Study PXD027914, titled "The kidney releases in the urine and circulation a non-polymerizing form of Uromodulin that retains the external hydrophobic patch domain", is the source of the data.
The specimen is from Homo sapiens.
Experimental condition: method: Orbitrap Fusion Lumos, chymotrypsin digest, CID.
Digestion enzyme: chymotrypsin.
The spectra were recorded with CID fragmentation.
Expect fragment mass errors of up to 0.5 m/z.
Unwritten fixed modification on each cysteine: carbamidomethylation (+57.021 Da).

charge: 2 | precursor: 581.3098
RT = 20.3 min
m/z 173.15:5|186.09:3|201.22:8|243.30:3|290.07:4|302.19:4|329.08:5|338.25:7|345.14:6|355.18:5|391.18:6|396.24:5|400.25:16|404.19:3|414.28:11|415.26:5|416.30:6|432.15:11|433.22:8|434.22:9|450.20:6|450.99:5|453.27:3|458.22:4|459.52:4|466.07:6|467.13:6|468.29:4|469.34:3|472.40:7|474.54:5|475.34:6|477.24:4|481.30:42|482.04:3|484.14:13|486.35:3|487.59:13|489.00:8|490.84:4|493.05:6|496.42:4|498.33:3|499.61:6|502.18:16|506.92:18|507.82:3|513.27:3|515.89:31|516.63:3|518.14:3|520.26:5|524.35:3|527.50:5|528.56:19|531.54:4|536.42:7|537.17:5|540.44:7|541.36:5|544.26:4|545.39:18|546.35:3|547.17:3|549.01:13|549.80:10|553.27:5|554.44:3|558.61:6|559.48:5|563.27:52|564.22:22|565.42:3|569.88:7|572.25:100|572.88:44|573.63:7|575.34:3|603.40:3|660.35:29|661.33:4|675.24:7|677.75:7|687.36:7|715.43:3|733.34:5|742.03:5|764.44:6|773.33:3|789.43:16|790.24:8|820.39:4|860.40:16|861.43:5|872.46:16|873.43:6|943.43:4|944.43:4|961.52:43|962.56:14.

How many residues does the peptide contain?
The peptide is 12 residues long.

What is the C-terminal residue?
L/I, leucine or isoleucine.

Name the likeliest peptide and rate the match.
1. TVTAEGKGQGTL (secure, 99%)

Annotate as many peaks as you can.
572.25,precursor-H2O 2+
961.52,y10
481.30,y10 2+
515.89,b11 2+
660.35,y7
502.18,b5
400.25,y4-H2O
860.40,y9
872.46,b9
789.43,y8
962.56,y10 isotope
484.14,b5-H2O
201.22,b2
790.24,y8 isotope
687.36,b7
873.43,b9 isotope
475.34,y5
173.15,a2
355.18,b4-H2O
861.43,y9 isotope
302.19,b3
944.43,y10-NH3
458.22,y5-NH3
661.33,y7 isotope
603.40,y6

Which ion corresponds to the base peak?
The ion precursor-H2O 2+ accounts for m/z 572.25: the whole peptide after loss of water.

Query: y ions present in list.
y5, y6, y7, y8, y9 and y10.

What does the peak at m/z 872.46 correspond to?
The peak at m/z 872.46 comes from b9, that is, the first 9 residues (TVTAEGKGQ), charge 1+.

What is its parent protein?
Complement C3 (C3, P01024), residues 1331 to 1342.